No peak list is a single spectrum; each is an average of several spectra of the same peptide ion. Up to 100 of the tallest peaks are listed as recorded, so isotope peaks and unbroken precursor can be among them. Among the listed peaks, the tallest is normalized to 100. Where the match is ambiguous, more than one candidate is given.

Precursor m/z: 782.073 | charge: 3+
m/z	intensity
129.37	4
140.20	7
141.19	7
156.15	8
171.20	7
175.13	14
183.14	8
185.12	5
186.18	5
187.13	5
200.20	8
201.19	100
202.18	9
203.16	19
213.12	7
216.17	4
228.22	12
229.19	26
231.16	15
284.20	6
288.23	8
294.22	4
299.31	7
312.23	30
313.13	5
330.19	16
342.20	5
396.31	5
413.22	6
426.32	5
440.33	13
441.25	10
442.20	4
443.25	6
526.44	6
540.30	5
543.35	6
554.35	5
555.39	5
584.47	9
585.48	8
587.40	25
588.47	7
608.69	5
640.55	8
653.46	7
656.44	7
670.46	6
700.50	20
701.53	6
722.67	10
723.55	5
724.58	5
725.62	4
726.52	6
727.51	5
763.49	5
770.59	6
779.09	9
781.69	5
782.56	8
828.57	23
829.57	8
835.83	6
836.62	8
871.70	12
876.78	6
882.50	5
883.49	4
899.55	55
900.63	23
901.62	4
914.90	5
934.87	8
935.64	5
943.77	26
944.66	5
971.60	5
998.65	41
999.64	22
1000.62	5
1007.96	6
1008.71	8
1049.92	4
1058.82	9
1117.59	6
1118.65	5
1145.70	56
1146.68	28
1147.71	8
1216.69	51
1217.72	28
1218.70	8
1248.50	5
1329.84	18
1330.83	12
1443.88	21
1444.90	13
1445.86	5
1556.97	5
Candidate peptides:
1. DITEGSANLNLAFVAQIFQHR (0.99)
Molecular formula: C104H162N30O32
Calculated monoisotopic mass: 2343.1971 Da
Bonds covered: 17 of 20
Order not fixed by the main ion series: D1-I2, G5-S6, A7-N8
Peak labels: y1 = 175.13, a2 = 201.19, b2 = 229.19, y2 = 312.23, b3 = 330.19, y3 = 440.33, y4 = 587.40, y4 isotope = 588.47, y5 = 700.50, y5 isotope = 701.53, y12^2+ = 722.67, y13^2+ = 779.09, y6 = 828.57, y6 isotope = 829.57, y15^2+ = 871.70, y7-17 = 882.50, y7 = 899.55, y7 isotope = 900.63, y17^2+ = 943.77, y8 = 998.65, y8 isotope = 999.64, y19^2+ = 1058.82, y9 = 1145.70, y9 isotope = 1146.68, y10 = 1216.69, y10 isotope = 1217.72, y11 = 1329.84, y11 isotope = 1330.83, y12 = 1443.88, y12 isotope = 1444.90, y13 = 1556.97

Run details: This one is from Zea mays. Fragmentation method: HCD. Fragment masses are of low resolution, good to about 0.5 m/z.